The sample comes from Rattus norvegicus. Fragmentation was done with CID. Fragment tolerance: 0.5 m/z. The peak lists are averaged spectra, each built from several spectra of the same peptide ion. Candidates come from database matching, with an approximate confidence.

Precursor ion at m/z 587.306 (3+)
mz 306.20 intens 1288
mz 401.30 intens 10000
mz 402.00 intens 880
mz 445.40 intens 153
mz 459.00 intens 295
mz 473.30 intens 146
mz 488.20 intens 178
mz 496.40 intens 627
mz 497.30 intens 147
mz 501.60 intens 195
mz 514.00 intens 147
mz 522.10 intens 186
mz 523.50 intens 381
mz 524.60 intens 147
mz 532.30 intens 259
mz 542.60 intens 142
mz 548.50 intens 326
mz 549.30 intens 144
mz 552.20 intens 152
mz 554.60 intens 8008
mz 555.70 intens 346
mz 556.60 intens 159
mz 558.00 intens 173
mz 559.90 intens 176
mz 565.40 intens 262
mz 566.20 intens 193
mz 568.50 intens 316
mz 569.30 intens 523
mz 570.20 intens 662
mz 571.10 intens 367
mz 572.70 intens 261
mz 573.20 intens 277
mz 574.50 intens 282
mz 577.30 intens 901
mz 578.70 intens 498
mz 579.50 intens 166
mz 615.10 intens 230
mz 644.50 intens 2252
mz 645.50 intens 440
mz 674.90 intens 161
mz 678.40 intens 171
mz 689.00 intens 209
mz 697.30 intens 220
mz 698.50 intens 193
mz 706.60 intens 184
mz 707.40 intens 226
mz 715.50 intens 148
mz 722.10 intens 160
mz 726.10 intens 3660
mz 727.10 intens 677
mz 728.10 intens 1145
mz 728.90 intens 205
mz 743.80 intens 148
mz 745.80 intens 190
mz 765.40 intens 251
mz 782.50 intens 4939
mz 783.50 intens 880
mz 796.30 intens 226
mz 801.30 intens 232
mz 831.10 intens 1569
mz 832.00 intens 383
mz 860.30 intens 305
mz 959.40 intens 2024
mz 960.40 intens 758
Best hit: VPLYLEEDIRPEMR
Estimated confidence: confident
Theoretical neutral mass: 1758.8975 Da
Protein: Acyl-CoA desaturase 1 (Scd1, P07308)
Position in protein: 37-50
Residues the ladder does not order: L5-E6, I9-R10, P11-E12, M13-R14
Peaks accounted for:
mz 306.20 intens 1288 <y2>
mz 401.30 intens 10000 <y6^2>
mz 402.00 intens 880 <?>
mz 445.40 intens 153 <?>
mz 459.00 intens 295 <y7^2>
mz 473.30 intens 146 <?>
mz 488.20 intens 178 <?>
mz 496.40 intens 627 <?>
mz 497.30 intens 147 <?>
mz 501.60 intens 195 <?>
mz 514.00 intens 147 <?>
mz 522.10 intens 186 <?>
mz 523.50 intens 381 <y8^2>
mz 524.60 intens 147 <?>
mz 532.30 intens 259 <y4>
mz 542.60 intens 142 <?>
mz 548.50 intens 326 <?>
mz 549.30 intens 144 <?>
mz 552.20 intens 152 <?>
mz 554.60 intens 8008 <y13^3>
mz 555.70 intens 346 <?>
mz 556.60 intens 159 <?>
mz 558.00 intens 173 <?>
mz 559.90 intens 176 <?>
mz 565.40 intens 262 <?>
mz 566.20 intens 193 <?>
mz 568.50 intens 316 <?>
mz 569.30 intens 523 <?>
mz 570.20 intens 662 <?>
mz 571.10 intens 367 <?>
mz 572.70 intens 261 <?>
mz 573.20 intens 277 <?>
mz 574.50 intens 282 <?>
mz 577.30 intens 901 <?>
mz 578.70 intens 498 <?>
mz 579.50 intens 166 <?>
mz 615.10 intens 230 <b10^2>
mz 644.50 intens 2252 <y10^2>
mz 645.50 intens 440 <?>
mz 674.90 intens 161 <?>
mz 678.40 intens 171 <?>
mz 689.00 intens 209 <?>
mz 697.30 intens 220 <b6-H2O>
mz 698.50 intens 193 <?>
mz 706.60 intens 184 <?>
mz 707.40 intens 226 <?>
mz 715.50 intens 148 <?>
mz 722.10 intens 160 <?>
mz 726.10 intens 3660 <y11^2>
mz 727.10 intens 677 <?>
mz 728.10 intens 1145 <b12^2>
mz 728.90 intens 205 <?>
mz 743.80 intens 148 <?>
mz 745.80 intens 190 <?>
mz 765.40 intens 251 <?>
mz 782.50 intens 4939 <y12^2>
mz 783.50 intens 880 <?>
mz 796.30 intens 226 <?>
mz 801.30 intens 232 <y6>
mz 831.10 intens 1569 <y13^2>
mz 832.00 intens 383 <?>
mz 860.30 intens 305 <?>
mz 959.40 intens 2024 <b8>
mz 960.40 intens 758 <b8+i>